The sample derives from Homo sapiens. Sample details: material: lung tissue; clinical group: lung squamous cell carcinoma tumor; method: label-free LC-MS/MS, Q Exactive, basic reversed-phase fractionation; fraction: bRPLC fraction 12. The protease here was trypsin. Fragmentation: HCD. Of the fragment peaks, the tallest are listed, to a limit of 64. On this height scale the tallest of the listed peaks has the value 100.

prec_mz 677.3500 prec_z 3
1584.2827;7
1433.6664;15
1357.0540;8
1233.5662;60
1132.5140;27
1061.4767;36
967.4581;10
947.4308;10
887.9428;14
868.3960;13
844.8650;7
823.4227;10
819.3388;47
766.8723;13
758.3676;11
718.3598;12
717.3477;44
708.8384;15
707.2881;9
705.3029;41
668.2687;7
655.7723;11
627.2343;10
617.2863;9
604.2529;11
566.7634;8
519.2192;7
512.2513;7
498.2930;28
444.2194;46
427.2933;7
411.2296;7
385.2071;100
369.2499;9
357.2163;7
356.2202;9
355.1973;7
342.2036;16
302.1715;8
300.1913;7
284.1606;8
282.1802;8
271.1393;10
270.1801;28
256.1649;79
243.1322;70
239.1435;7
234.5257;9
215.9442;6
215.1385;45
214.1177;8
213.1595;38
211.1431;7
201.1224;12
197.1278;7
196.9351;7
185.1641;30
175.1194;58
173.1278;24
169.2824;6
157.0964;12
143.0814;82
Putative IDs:
1. (carb)-VLELVSITANKNTC(cam)PGDR - confident
Error: +1.0 ppm
Bonds covered: 14 of 17
Source protein: Serine hydroxymethyltransferase, mitochondrial (SHMT2, P34897)
Stretches of unproven order: S6-I7, P15-D17
Explained peaks:
mz,ion
175.1194,y1
444.2194,y4
604.2529,y5
705.3029,y6
819.3388,y7
947.4308,y8
1061.4767,y9
1132.5140,y10
566.7634,y10^2
1233.5662,y11
617.2863,y11^2
1433.6664,y13
717.3477,y13^2
766.8723,y14^2
823.4227,y15^2
887.9428,y16^2
143.0814,b1
256.1649,b2
385.2071,b3
498.2930,b4
708.8384,y13-NH3^2
758.3676,y14-NH3^2
357.2163,a3
173.1278,SI-CO internal
185.1641,LV-CO internal
197.1278,IT-H2O internal
201.1224,SI internal
213.1595,LV internal
215.1385,IT internal
243.1322,LE internal
282.1802,LVS-H2O internal
284.1606,SIT-H2O internal
300.1913,LVS internal
302.1715,SIT internal
342.2036,ELV internal
356.2202,LEL internal